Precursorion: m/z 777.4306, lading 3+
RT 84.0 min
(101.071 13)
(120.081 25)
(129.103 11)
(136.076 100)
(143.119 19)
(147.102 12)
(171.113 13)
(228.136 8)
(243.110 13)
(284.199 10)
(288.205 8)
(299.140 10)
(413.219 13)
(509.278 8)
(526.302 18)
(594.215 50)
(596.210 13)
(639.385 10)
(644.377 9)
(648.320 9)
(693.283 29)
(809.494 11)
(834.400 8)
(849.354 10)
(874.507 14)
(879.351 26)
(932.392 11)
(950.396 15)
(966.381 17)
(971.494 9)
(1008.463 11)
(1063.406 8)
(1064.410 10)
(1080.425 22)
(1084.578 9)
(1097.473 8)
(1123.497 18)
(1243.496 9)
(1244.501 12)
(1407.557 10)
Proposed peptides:
1. TPYPALAN[Deamidated]AALLASTPVLSPSFK	0.30
Neutral mass: 2329.270 Da
Peaks accounted for:
(101.071 13) ?
(120.081 25) immonium F
(129.103 11) y1-18
(136.076 100) immonium Y
(143.119 19) ?
(147.102 12) ?
(171.113 13) a2
(228.136 8) ?
(243.110 13) ?
(284.199 10) ?
(288.205 8) ?
(299.140 10) ?
(413.219 13) ?
(509.278 8) ?
(526.302 18) ?
(594.215 50) ?
(596.210 13) ?
(639.385 10) ?
(644.377 9) ?
(648.320 9) ?
(693.283 29) ?
(809.494 11) ?
(834.400 8) ?
(849.354 10) ?
(874.507 14) y8
(879.351 26) ?
(932.392 11) ?
(950.396 15) ?
(966.381 17) ?
(971.494 9) b10
(1008.463 11) ?
(1063.406 8) ?
(1064.410 10) ?
(1080.425 22) ?
(1084.578 9) b11
(1097.473 8) ?
(1123.497 18) ?
(1243.496 9) ?
(1244.501 12) ?
(1407.557 10) ?

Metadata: This sample is of Saccharomyces cerevisiae origin. Conditions of this sample: material: mitochondria; genotype: fmp40 deletion; method: Orbitrap Exploris 480, DDA positive mode. Enzyme: trypsin. The spectra were recorded with HCD fragmentation.